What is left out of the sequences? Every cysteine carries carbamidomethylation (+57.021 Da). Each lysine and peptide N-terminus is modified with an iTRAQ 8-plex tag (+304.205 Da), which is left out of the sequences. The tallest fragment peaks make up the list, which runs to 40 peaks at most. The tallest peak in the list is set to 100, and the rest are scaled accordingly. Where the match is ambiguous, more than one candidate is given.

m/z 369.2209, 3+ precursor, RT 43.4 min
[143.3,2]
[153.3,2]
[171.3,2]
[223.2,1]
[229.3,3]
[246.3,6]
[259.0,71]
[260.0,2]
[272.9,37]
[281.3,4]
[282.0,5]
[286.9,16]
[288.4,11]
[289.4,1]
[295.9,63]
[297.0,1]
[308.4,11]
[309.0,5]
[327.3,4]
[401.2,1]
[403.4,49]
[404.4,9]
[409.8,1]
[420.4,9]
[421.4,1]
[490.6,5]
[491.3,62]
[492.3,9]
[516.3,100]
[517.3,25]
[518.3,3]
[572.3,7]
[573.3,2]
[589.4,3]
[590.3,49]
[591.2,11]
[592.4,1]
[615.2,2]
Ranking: {"DAVLDLR": "confident"}
Modified residues: only the fixed ones | Precursor error: -3.3 ppm | Cleavages seen: 5 of 6 | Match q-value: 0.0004
Matched peaks:
* 259.0 = y4++
* 288.4 = y2
* 295.9 = b3++
* 308.4 = y5++
* 403.4 = y3
* 404.4 = y3 13C
* 420.4 = b1
* 421.4 = b1 13C
* 491.3 = b2
* 492.3 = b2 13C
* 516.3 = y4
* 517.3 = y4 13C
* 590.3 = b3
* 591.2 = b3 13C

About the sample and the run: Biological source: Rattus rattus. Sample details: material: INS-1E insulinoma cells; strain: INS-1E. Digestion of the proteins employed trypsin. The instrument was LTQ Orbitrap Velos, and the fragmentation method was CID. Low-resolution MS/MS; allow 0.5 m/z on fragment masses.